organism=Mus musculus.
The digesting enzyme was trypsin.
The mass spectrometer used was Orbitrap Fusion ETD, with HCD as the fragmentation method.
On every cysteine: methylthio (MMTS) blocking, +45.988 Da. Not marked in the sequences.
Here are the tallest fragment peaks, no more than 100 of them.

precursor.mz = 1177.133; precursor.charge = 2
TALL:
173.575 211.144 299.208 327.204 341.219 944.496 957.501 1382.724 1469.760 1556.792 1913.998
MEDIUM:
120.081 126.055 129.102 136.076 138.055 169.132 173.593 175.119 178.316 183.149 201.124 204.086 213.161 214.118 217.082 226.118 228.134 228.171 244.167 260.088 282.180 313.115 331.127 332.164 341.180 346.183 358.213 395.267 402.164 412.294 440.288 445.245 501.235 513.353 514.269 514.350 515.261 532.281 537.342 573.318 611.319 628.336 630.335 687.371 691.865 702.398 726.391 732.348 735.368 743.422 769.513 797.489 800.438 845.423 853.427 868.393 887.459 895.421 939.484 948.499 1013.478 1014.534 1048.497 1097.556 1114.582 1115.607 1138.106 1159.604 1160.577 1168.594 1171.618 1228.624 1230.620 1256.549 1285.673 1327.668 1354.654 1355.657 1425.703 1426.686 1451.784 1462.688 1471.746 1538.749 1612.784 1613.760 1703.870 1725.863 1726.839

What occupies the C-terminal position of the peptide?
Arginine [R].

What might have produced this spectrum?
#1 VGGLLPLFSSPGGGGLGSGLGGGLGGGR | confident, 99%

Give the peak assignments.
175.119 is y1, 346.183 is y4, 573.318 is y7, 630.335 is y8, 743.422 is y9, 800.438 is y10, 887.459 is y11, 944.496 is y12, 1114.582 is y14, 1171.618 is y15, 1228.624 is y16, 1285.673 is y17, 1382.724 is y18, 691.865 is y18²⁺, 1469.760 is y19, 735.368 is y19²⁺, 1556.792 is y20, 1703.870 is y21, 1913.998 is y23, 957.501 is y23²⁺, 214.118 is b3, 327.204 is b4, 440.288 is b5, 537.342 is b6, 797.489 is b8, 726.391 is y9-NH3, 1097.556 is y14-NH3, 1538.749 is y20-H2O, 948.499 is y23-H2O²⁺, 129.102 is a2, 299.208 is a4, 412.294 is a5, 183.149 is int. LP-CO, 211.144 is int. LP, 228.134 is int. GGL, 341.219 is int. GGLL, 358.213 is int. PLF, 445.245 is int. PLFS, 532.281 is int. PLFSS, 120.081 is Imm-F

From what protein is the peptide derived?
Mannosyl-oligosaccharide 1,2-alpha-mannosidase IA (Man1a1, P45700), residues 3 to 30; it is shared, with other genes numbering 1.